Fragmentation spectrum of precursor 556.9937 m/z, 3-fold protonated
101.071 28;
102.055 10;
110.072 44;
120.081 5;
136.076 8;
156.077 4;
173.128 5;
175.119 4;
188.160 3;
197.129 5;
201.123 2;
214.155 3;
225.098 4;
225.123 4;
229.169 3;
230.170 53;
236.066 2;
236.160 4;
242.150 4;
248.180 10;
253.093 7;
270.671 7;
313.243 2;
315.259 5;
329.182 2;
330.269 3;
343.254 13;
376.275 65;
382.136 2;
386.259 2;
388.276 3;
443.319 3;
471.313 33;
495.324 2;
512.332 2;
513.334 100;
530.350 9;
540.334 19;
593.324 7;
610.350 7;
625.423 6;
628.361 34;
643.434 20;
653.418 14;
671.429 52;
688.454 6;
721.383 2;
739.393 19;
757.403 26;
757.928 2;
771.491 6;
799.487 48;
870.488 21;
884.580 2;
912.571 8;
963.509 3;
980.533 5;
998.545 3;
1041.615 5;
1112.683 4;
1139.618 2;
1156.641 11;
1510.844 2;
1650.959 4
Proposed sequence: [+229.1629]-LQSIQLEDHK[+229.1629]
How sure: 99%
Calculated mass: 1667.9612 Da | Mass error: -1.2 ppm | Matched intensity: 87% | Backbone bonds with an ion: 8 of 9 | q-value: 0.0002 | Neutral mass: 1667.959 Da | Order taken from the database: S3-I4
Fragment assignments: 376.28 y1+ +K[+229.1629] | 513.33 y2+ +H | 628.36 y3+ +D | 757.40 y4+ +E | 870.49 y5+ +L | 998.55 y6+ +Q | 343.25 b1+ +[+229.1629]-L | 471.31 b2+ +Q | 671.43 b4+ +SI | 799.49 b5+ +Q | 912.57 b6+ +L | 1041.62 b7+ +E | 1156.64 b8+ +D | 495.32 y2-H2O+ | 610.35 y3-H2O+ | 739.39 y4-H2O+ | 980.53 y6-H2O+ | 540.33 b3-H2O+ | 653.42 b4-H2O+ | 1139.62 b8-NH3+ | 315.26 a1+ | 443.32 a2+ | 530.35 a3+ | 643.43 a4+ | 771.49 a5+ | 884.58 a6+ | 173.13 internal SI-CO | 201.12 internal SI | 214.16 internal IQ-CO | 225.10 internal DH-CO | 242.15 internal IQ | 253.09 internal DH | 329.18 internal QSI | 382.14 internal EDH | 101.07 Q immonium | 102.06 E immonium | 110.07 H immonium | 230.17 cleaved tag

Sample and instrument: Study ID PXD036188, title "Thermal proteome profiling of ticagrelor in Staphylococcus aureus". Source species: Staphylococcus aureus. Digested with trypsin. What were the spectra measured on? Q Exactive.